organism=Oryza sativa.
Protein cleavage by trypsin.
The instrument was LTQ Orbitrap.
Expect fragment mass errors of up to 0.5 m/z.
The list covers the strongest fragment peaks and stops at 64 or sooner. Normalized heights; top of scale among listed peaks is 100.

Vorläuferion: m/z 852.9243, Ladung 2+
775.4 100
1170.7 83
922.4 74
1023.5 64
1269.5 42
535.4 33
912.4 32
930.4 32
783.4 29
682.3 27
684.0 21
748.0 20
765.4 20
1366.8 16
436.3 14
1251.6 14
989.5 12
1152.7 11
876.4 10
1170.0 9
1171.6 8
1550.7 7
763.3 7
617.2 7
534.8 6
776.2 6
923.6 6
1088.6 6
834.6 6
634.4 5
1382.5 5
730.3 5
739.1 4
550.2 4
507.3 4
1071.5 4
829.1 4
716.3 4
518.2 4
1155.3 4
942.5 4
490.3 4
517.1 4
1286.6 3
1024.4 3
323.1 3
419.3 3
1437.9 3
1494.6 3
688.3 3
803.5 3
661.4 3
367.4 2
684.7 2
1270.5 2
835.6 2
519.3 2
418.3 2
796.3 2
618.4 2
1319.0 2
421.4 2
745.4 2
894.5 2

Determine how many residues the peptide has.
Length: 15 residues.

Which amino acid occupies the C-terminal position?
That is arginine (R).

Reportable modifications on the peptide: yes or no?
Negative.

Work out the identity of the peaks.
323.1 → b4+
418.3 → b5-H2O+
419.3 → y3+
436.3 → b5+
507.3 → a6+
517.1 → b6-H2O+
535.4 → b6+
550.2 → y4+
682.3 → b7+
765.4 → b8-H2O+
775.4 → y6+
776.2 → y6+ isotope
783.4 → b8+
912.4 → b9-H2O+
922.4 → y7+
923.6 → y7+ isotope
930.4 → b9+
1023.5 → y8+
1024.4 → y8+ isotope
1152.7 → y9-H2O+
1170.7 → y9+
1171.6 → y9+ isotope
1251.6 → y10-H2O+
1269.5 → y10+
1270.5 → y10+ isotope
1286.6 → b12+
1382.5 → y11+
1550.7 → y13+

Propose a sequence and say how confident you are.
GPPALVFTFPQMEDR (0.99)

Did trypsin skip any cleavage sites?
Missed sites: 0.

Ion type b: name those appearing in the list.
b4, b5, b6, b7, b8, b9 and b12.

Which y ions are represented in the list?
y3, y4, y6, y7, y8, y9, y10, y11 and y13.

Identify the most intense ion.
Ion y6+ is the peak at m/z 775.4: the last 6 residues (PQMEDR), charge 1+.